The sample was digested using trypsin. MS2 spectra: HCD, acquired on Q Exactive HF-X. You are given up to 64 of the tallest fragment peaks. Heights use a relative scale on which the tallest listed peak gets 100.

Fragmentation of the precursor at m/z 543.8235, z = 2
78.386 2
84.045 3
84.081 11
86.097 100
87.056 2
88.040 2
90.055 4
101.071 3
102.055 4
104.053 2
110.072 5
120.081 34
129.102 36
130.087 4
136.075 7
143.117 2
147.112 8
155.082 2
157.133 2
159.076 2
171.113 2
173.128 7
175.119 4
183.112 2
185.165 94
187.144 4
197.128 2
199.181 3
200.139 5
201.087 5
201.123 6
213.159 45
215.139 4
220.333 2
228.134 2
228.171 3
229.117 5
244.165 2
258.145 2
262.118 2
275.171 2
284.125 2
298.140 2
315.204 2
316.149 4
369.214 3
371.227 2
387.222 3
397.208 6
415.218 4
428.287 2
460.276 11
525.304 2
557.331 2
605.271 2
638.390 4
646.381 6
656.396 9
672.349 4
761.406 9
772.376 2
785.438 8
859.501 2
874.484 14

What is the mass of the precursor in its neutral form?
The neutral mass is 1085.632 Da, from (m/z − 1.00728) × 2.

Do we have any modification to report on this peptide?
The answer is no.

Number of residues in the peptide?
Residues: 10.

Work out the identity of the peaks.
90.055 [y1 +A], 460.276 [y4 +KLE], 646.381 [y6 +SV], 761.406 [y7 +D], 874.484 [y8 +L], 213.159 [b2 +LV], 201.087 [y2-H2O], 185.165 [a2], 201.123 [int(LD-CO)], 228.171 [int(VK)], 229.117 [int(LD)], 298.140 [int(LDS-H2O)], 315.204 [int(SVK)], 316.149 [int(LDS)], 371.227 [int(KLE)], 415.218 [int(VLDS)], 428.287 [int(SVKL)], 84.045 [E-H2O immonium], 84.081 [K-NH3 immonium], 86.097 [L/I immonium], 88.040 [D immonium], 102.055 [E immonium]

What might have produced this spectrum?
LVLDSVKLEA [0.99]

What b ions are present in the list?
b2.

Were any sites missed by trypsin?
The peptide has 1, after K7.

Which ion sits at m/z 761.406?
It is y7 at m/z 761.406: the last 7 residues (DSVKLEA), charge 1+.